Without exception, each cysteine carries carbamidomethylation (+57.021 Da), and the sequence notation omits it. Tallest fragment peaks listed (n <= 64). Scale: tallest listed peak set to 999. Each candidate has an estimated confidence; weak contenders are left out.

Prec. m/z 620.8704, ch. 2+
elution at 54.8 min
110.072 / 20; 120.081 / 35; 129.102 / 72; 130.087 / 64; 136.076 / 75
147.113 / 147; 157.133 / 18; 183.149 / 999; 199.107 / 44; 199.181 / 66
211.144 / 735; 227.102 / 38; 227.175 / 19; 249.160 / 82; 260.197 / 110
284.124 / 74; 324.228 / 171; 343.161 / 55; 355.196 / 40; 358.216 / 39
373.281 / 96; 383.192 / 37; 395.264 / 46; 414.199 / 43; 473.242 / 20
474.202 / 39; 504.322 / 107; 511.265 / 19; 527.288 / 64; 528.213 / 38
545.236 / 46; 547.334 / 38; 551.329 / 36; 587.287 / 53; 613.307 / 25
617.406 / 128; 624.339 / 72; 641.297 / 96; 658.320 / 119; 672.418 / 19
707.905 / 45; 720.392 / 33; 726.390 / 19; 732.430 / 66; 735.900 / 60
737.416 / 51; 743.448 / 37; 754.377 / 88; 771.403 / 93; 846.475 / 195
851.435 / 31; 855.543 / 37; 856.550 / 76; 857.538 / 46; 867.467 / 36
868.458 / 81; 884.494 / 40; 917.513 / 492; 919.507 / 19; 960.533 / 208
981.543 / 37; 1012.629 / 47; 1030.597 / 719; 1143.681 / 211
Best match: PLLANDLMLIK
Confidence: firm, 99%
Mods: none; Molecular formula: C57H101N13O15S; Theoretical neutral mass: 1239.7261 Da; Share of listed intensity explained: 73%; From protein: Kallikrein-4 (KLK4, Q9Y5K2); Protein positions: 111-121; Neutral mass: 1239.726 Da; Residues the ladder does not order: none
What each peak is:
147.113,y(1)
260.197,y(2)
373.281,y(3)
504.322,y(4)
617.406,y(5)
732.430,y(6)
846.475,y(7)
917.513,y(8)
1030.597,y(9)
1143.681,y(10)
211.144,b(2)
324.228,b(3)
395.264,b(4)
624.339,b(6)
737.416,b(7)
868.458,b(8)
981.543,b(9)
129.102,y(1)-H2O
130.087,y(1)-NH3
720.392,b(7)-NH3
851.435,b(8)-NH3
183.149,a(2)
199.181,internal LL-CO
227.175,internal LL
343.161,internal NDL
358.216,internal LML
414.199,internal LAND
473.242,internal DLML
474.202,internal NDLM

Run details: The sample analysed here came from Homo sapiens. Digestion: trypsin. Method used for fragmentation: HCD.